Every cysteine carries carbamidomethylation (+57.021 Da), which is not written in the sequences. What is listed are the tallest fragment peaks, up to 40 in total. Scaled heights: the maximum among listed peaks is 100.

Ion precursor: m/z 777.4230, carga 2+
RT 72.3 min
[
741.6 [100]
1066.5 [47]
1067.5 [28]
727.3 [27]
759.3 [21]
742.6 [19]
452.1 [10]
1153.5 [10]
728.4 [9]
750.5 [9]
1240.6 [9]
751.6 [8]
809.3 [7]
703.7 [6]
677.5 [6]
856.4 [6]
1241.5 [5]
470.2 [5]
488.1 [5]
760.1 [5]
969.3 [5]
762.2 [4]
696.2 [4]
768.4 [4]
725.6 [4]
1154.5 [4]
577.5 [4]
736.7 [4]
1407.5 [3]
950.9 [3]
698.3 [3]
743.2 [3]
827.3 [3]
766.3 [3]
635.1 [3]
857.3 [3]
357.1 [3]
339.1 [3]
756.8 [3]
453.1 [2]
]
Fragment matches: y7 (727.3) | y8 (856.4) | y9 (969.3) | y10 (1066.5) | y11 (1153.5) | y12 (1240.6) | y13++ (677.5) | b5 (488.1) | b7 (698.3) | b8 (827.3) | b5-H2O (470.2) | b8-H2O (809.3) | prec-H2O++ (768.4) | y7 iso1 (728.4) | y8 iso1 (857.3) | y10 iso1 (1067.5) | y11 iso1 (1154.5) | y12 iso1 (1241.5)
Matches:
* LSISSPLEPEGPSIK, 99%
Modifications: none
Share of listed intensity explained: 45%
From protein: (S)-3-amino-2-methylpropionate transaminase (PIBRA_LOCUS8488, A0A9P0TJW4)
Residues: 25-39
Precursor neutral mass: 1552.831 Da
Residues whose order the peaks leave open: L1-S2, P9-K15

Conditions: Species of origin: Pieris rapae rapae. Conditions of this sample: health: wild-caught adult male. The peptides come from proteins digested with trypsin. These are CID spectra acquired on Orbitrap Fusion Lumos. Fragment masses are of low resolution, good to about 0.5 m/z.